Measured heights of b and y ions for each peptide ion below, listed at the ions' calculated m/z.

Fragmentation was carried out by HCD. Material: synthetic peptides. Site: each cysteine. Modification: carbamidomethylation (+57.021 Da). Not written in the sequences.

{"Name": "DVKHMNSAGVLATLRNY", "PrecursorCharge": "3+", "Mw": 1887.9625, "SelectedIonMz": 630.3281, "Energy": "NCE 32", "peak_list": [[182.0812, 116, "y1"], [215.1026, 70, "b2"], [296.1241, 20, "y2"], [333.6821, 27, "y5^2"], [343.1976, 8, "b3"], [363.1736, 16, "b6^2"], [369.2007, 7, "y6^2"], [406.6896, 39, "b7^2"], [425.7427, 9, "y7^2"], [442.2082, 43, "b8^2"], [452.2252, 95, "y3"], [470.7189, 213, "b9^2"], [480.2565, 20, "b4"], [520.2531, 196, "b10^2"], [565.3093, 190, "y4"], [576.7952, 73, "b11^2"], [611.2970, 39, "b5"], [612.3137, 45, "b12^2"], [666.3569, 625, "y5"], [719.3796, 83, "b14^2"], [725.3399, 43, "b6"], [737.3940, 1000, "y6"], [773.8934, 10, "y14^2"], [797.4301, 37, "b15^2"], [812.3719, 29, "b7"], [837.9409, 19, "y15^2"], [850.4781, 617, "y7"], [854.4516, 23, "b16^2"], [883.4091, 41, "b8"], [940.4305, 199, "b9"], [949.5466, 33, "y8"], [1006.5680, 153, "y9"], [1039.4989, 186, "b10"], [1077.6051, 14, "y10"], [1152.5830, 14, "b11"], [1164.6372, 10, "y11"]]}

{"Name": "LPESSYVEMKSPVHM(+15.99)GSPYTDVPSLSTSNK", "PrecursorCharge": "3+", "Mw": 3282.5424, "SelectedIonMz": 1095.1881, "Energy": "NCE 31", "peak_list": [[147.1128, 67, "y1"], [211.1441, 221, "b2"], [261.1557, 158, "y2"], [340.1867, 198, "b3"], [348.1878, 192, "y3"], [427.2187, 102, "b4"], [449.2354, 203, "y4"], [514.2507, 128, "b5"], [536.2675, 315, "y5"], [704.8514, 69, "y13^2"], [776.3825, 168, "b7"], [833.4363, 1000, "y8"], [850.3958, 61, "y16^2"], [905.4251, 94, "b8"], [918.9253, 130, "y17^2"], [932.5048, 380, "y9"], [938.4344, 167, "b17^2"], [1016.9858, 122, "y19^2"], [1036.4656, 322, "b9"], [1047.5317, 95, "y10"], [1060.5018, 57, "y20^2"], [1068.4924, 160, "b19^2"], [1124.5493, 115, "y21^2"], [1148.5793, 146, "y11"], [1164.5605, 81, "b10"], [1176.5298, 108, "b21^2"], [1190.0696, 83, "y22^2"], [1226.0640, 172, "b22^2"], [1251.5925, 104, "b11"], [1254.5909, 157, "y23^2"], [1304.1251, 102, "y24^2"], [1311.6427, 123, "y12"], [1385.6567, 78, "y25^2"], [1408.6954, 502, "y13"], [1429.1727, 65, "y26^2"], [1447.7137, 103, "b13"], [1472.6888, 90, "y27^2"], [1495.7275, 87, "y14"], [1552.7489, 107, "y15"], [1584.7727, 96, "b14"], [1585.7365, 89, "y29^2"]]}

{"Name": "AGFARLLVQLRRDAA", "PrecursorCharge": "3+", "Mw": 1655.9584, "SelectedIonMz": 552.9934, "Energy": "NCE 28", "peak_list": [[129.0659, 389, "b2"], [161.0921, 116, "y2"], [276.1343, 515, "b3"], [308.6819, 140, "b6^2"], [365.2239, 466, "b7^2"], [432.2201, 158, "y4"], [464.7698, 249, "y8^2"], [478.7874, 337, "b9^2"], [503.2725, 297, "b5"], [521.3118, 372, "y9^2"], [577.8538, 1000, "y10^2"], [613.3800, 149, "b11^2"], [729.4406, 617, "b7"], [793.4679, 149, "y14^2"], [828.5090, 316, "b8"]]}

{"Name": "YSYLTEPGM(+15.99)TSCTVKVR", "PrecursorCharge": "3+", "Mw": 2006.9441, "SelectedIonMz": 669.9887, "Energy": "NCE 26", "peak_list": [[175.1190, 22, "y1"], [251.1026, 172, "b2"], [414.1660, 114, "b3"], [501.3507, 13, "y4"], [527.2500, 57, "b4"], [549.2758, 17, "y9^2"], [626.3129, 1000, "y11^2"], [628.2977, 13, "b5"], [690.8342, 202, "y12^2"], [741.3580, 636, "y13^2"], [797.9000, 348, "y14^2"], [879.4317, 333, "y15^2"], [922.9477, 158, "y16^2"], [950.5088, 19, "y8"], [1251.6184, 41, "y11"]]}

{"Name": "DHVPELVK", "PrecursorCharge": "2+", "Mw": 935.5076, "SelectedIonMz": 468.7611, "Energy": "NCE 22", "peak_list": [[147.1128, 182, "y1"], [246.1812, 48, "y2"], [253.0931, 871, "b2"], [352.1616, 775, "b3"], [359.2653, 64, "y3"], [395.7083, 15, "b7^2"], [411.2476, 295, "y7^2"], [488.3079, 13, "y4"], [578.2569, 59, "b5"], [585.3607, 1000, "y5"], [684.4291, 593, "y6"], [691.3409, 110, "b6"], [790.4094, 168, "b7"]]}

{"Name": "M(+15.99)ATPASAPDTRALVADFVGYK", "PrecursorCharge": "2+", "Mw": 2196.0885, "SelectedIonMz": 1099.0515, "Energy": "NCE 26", "peak_list": [[219.0798, 373, "b2"], [310.1761, 228, "y2"], [320.1275, 203, "b3"], [367.1976, 558, "y3"], [466.2660, 198, "y4"], [613.3344, 403, "y5"], [646.2865, 122, "b7"], [799.3985, 219, "y7"], [898.4669, 147, "y8"], [939.4915, 1000, "y18^2"], [1025.5338, 121, "y20^2"], [1339.7368, 231, "y12"], [1551.8165, 199, "y14"], [1584.7687, 395, "b16"], [1877.9756, 179, "y18"]]}

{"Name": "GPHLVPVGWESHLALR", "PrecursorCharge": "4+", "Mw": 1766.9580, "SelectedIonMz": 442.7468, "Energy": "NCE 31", "peak_list": [[155.0815, 24, "b2"], [175.1190, 126, "y1"], [252.6501, 21, "b5^2"], [288.2030, 28, "y2"], [292.1404, 67, "b3"], [301.1765, 534, "b6^2"], [305.1952, 112, "y5^2"], [348.7112, 150, "y6^2"], [350.7107, 30, "b7^2"], [359.2401, 211, "y3"], [405.2245, 163, "b4"], [413.2325, 188, "y7^2"], [422.2314, 133, "y11^3"], [472.3242, 239, "y4"], [504.2929, 324, "b5"], [506.2722, 148, "y8^2"], [534.7829, 1000, "y9^2"], [584.3171, 169, "y10^2"], [601.3456, 84, "b6"], [609.3831, 188, "y5"], [632.8435, 81, "y11^2"], [696.4152, 366, "y6"], [757.4355, 35, "b8"], [807.4492, 38, "y14^2"], [825.4577, 339, "y7"], [1068.5585, 51, "y9"]]}

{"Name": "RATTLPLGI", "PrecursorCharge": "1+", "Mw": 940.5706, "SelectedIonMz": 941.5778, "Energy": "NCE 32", "peak_list": [[228.1455, 123, "b2"], [399.2602, 1000, "y4"], [430.2408, 189, "b4"], [543.3250, 587, "b5"], [810.4832, 199, "b8"]]}

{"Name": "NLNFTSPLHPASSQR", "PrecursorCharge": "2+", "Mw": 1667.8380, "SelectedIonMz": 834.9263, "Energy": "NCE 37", "peak_list": [[175.1190, 65, "y1"], [228.1343, 425, "b2"], [303.1775, 19, "y2"], [342.1772, 182, "b3"], [390.2096, 38, "y3"], [391.6988, 53, "y7^2"], [477.2416, 53, "y4"], [489.2456, 81, "b4"], [496.7672, 49, "y9^2"], [540.2833, 44, "y10^2"], [548.2787, 64, "y5"], [590.2933, 10, "b5"], [645.3315, 1000, "y6"], [721.3628, 13, "y13^2"], [782.3904, 227, "y7"], [895.4744, 58, "y8"], [992.5272, 562, "y9"], [1079.5592, 324, "y10"], [1180.6069, 290, "y11"], [1327.6753, 130, "y12"], [1441.7183, 104, "y13"]]}

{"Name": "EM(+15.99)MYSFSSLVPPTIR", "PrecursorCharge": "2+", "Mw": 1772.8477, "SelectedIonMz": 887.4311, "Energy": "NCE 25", "peak_list": [[175.1190, 10, "y1"], [277.0853, 41, "b2"], [288.2030, 7, "y2"], [408.1258, 37, "b3"], [486.3035, 20, "y4"], [571.1891, 30, "b4"], [583.3562, 1000, "y5"], [658.2211, 8, "b5"], [682.4246, 107, "y6"], [795.5087, 40, "y7"], [805.2896, 7, "b6"], [882.5407, 68, "y8"], [892.3215, 9, "b7"], [969.5728, 127, "y9"], [1092.4376, 34, "b9"], [1116.6411, 79, "y10"], [1191.5061, 87, "b10"], [1203.6732, 120, "y11"], [1366.7366, 64, "y12"], [1497.7770, 28, "y13"]]}